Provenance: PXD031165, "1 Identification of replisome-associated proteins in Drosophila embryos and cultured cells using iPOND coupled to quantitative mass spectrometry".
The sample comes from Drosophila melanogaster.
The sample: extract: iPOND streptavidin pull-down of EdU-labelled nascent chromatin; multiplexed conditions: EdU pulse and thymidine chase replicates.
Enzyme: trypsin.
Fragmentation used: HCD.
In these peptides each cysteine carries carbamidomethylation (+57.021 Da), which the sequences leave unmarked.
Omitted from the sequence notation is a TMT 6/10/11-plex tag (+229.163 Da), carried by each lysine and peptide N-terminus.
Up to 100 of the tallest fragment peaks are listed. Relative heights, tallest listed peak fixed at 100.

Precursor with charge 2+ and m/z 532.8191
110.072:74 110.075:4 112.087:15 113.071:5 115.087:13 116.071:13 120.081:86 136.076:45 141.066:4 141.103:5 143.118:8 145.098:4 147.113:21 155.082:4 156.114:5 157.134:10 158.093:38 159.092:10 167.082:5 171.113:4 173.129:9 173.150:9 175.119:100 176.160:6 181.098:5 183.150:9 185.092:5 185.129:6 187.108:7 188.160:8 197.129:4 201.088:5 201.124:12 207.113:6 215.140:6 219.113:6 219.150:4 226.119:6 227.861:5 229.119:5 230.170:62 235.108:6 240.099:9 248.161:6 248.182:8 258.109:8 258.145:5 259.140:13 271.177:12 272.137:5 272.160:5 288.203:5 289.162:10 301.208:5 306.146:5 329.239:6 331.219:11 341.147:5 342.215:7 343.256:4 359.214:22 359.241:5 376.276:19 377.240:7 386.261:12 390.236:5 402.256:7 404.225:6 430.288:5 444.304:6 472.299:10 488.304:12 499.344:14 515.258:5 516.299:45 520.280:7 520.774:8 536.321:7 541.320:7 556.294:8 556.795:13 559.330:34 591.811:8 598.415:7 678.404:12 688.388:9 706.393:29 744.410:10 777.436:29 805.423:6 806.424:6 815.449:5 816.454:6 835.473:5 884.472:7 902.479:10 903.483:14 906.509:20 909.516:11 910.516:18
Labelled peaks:
m/z 175.119: y1 +R
m/z 288.203: y2 +I
m/z 359.241: y3 +A
m/z 359.214: b1 +E
m/z 472.299: b2 +I
m/z 559.330: b3 +S
m/z 706.393: b4 +F
m/z 777.436: b5 +A
m/z 158.093: y1-NH3
m/z 271.177: y2-NH3
m/z 342.215: y3-NH3
m/z 541.320: b3-H2O
m/z 688.388: b4-H2O
m/z 331.219: a1
m/z 444.304: a2
m/z 678.404: a4
m/z 306.146: internal SFA
m/z 112.087: immonium R-NH3
m/z 120.081: immonium F
m/z 230.170: intact tag
Peptide: EISFAIR
Estimated confidence: fairly high
Theoretical neutral mass: 1063.6229 Da
Precursor error: +0.7 ppm
Bonds covered: 6 of 6
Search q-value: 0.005
Protein: Dynamin (shi, P27619)
Measured neutral mass: 1063.624 Da